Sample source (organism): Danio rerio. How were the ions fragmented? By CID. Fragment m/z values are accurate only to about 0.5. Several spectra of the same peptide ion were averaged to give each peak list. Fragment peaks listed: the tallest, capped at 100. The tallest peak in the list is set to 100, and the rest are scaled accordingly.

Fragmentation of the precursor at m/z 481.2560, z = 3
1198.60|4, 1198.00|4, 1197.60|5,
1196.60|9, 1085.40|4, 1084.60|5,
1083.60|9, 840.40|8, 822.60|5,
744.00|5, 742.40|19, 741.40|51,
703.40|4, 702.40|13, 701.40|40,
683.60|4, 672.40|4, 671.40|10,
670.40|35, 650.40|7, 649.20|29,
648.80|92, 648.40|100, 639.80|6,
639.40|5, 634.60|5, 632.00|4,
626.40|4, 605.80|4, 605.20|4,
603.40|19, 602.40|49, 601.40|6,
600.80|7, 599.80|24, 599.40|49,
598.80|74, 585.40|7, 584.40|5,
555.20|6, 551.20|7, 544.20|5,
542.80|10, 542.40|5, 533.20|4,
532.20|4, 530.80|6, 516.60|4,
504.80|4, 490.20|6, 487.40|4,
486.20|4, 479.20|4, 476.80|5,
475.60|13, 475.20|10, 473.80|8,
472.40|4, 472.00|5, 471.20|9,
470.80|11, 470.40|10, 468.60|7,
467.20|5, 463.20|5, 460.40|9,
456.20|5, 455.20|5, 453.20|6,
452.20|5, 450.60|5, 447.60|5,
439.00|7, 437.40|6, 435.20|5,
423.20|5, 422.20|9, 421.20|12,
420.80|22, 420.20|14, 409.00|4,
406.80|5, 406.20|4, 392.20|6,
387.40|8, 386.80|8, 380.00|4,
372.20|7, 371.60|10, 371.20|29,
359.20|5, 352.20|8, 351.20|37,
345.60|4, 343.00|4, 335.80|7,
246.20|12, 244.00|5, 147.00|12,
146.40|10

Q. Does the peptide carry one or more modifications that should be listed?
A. No modifications to list.

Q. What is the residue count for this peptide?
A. Its length is 14 residues.

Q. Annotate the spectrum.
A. 147.00: y1, 246.20: y2, 351.20: y6^2+, 359.20: y3, 371.60: b8^2+, 386.80: y7^2+, 420.80: b9^2+, 470.40: b5 or y4-17, 475.60: precursor-18^3+, 487.40: y4, 584.40: y5-18, 598.80: b12^2+, 599.40: b6, 602.40: y5, 603.40: y5 isotope, 648.40: b13^2+, 670.40: b7, 671.40: b7 isotope, 701.40: y6, 702.40: y6 isotope, 741.40: b8, 742.40: b8 isotope, 840.40: b9, 1083.60: b11, 1084.60: b11 isotope, 1196.60: b12, 1197.60: b12 isotope

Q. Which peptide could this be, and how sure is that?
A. DPASVEAAVDQLVK - 0.99

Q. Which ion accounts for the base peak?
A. Peak m/z 648.40 -> b13^2+: the first 13 residues (DPASVEAAVDQLV), charge 2+.